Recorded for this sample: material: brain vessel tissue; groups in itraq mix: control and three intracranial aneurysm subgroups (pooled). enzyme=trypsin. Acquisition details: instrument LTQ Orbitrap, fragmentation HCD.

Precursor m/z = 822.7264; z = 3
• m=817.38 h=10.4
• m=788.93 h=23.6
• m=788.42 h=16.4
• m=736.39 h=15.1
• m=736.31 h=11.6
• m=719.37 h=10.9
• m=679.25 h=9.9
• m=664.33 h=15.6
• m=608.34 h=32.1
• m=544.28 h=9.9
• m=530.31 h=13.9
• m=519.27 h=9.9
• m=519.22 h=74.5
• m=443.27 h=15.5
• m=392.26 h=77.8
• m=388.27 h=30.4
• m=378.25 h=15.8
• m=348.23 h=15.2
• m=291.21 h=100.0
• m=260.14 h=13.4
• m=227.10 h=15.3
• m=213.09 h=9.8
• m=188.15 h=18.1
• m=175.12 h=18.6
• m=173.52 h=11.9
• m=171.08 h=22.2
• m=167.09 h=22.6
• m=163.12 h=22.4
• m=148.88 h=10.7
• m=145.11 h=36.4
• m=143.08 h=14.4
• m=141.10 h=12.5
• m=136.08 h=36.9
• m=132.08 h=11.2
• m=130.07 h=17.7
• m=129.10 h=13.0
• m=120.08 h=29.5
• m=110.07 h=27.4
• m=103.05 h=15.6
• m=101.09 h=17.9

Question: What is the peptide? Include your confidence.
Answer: [iTRAQ4plex]-N[Deamidated]GSDC[Carbamidomethyl]PDK[iTRAQ4plex]FC[Carbamidomethyl]LFQSETK[iTRAQ4plex]
Reliability: confident

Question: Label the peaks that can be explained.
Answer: 120.08 -> immonium F, 145.11 -> tag ion, 213.09 -> internal PD, 260.14 -> b1, 291.21 -> y1, 392.26 -> y2, 519.22 -> b4, 608.34 -> y4, 679.25 -> b5, 719.37 -> y5-NH3, 736.39 -> y5, 788.42 -> y10 2+, 788.93 -> y10 2+ 13C

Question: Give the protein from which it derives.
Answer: Lactotransferrin (LTF, P02788), residues 642 to 658.

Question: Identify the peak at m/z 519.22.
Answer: m/z 519.22 = b4; the first 4 residues (NGSD), charge 1+.